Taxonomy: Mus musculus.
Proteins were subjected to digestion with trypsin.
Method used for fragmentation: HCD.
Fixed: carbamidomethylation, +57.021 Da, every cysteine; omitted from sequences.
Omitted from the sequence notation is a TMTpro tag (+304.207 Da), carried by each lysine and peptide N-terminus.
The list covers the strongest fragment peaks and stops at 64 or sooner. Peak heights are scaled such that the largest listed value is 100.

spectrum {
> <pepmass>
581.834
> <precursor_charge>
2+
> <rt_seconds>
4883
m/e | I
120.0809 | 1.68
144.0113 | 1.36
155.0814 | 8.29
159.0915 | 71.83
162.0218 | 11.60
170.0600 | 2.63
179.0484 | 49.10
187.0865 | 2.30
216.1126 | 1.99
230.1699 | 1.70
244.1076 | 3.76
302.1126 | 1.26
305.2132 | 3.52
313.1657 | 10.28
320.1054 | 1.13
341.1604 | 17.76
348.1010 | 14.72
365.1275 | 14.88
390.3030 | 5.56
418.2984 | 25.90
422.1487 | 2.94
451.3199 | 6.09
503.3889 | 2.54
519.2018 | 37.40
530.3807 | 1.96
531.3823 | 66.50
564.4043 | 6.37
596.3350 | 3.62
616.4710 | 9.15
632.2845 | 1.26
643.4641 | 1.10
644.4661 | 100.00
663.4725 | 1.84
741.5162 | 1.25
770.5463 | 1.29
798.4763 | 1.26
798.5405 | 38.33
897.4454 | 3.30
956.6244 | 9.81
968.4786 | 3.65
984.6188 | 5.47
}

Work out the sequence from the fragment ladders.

A precursor at m/z 581.834 with charge 2+ means a neutral mass of 1161.653 Da.

Here is the y series, read from the C-terminus and starting from water plus a proton (19.018):
y1 179.0484: +160.0306 = C(+57.02)
y2 365.1275: +186.0791 = W
y3 422.1487: +57.0212 = G
y4 519.2018: +97.0531 = P
y5 632.2845: +113.0827 = L/I
Difference between MH+ and the last y ion: 530.38 = a mass that would fit L/I + L/I, after taking off the terminal +304.21

b series read N-terminus first; origin at a proton (1.007):
b1 418.2984: +417.2911 = L/I with the terminal +304.21
b2 531.3823: +113.0839 = L/I
b3 644.4661: +113.0838 = L/I
b4 741.5162: +97.0501 = P
b5 798.5405: +57.0243 = G
b6 984.6188: +186.0783 = W
From the last b ion up to MH+ less water: 160.03 = C(+57.02)

This spectrum was matched to LLLPGWC, which has a computed mass of 1161.654 Da. Telling L from I takes more than these masses.

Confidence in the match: confident
Peak assignments: [(155.0814, "internal PG"), (159.0915, "imm W"), (179.0484, "y1"), (216.1126, "internal GW-28"), (244.1076, "internal GW"), (305.2132, "cleaved tag"), (341.1604, "internal PGW"), (365.1275, "y2"), (390.3030, "a1"), (418.2984, "b1"), (422.1487, "y3"), (503.3889, "a2"), (519.2018, "y4"), (531.3823, "b2"), (616.4710, "a3"), (632.2845, "y5"), (644.4661, "b3"), (741.5162, "b4"), (770.5463, "a5"), (798.5405, "b5"), (956.6244, "a6"), (984.6188, "b6")]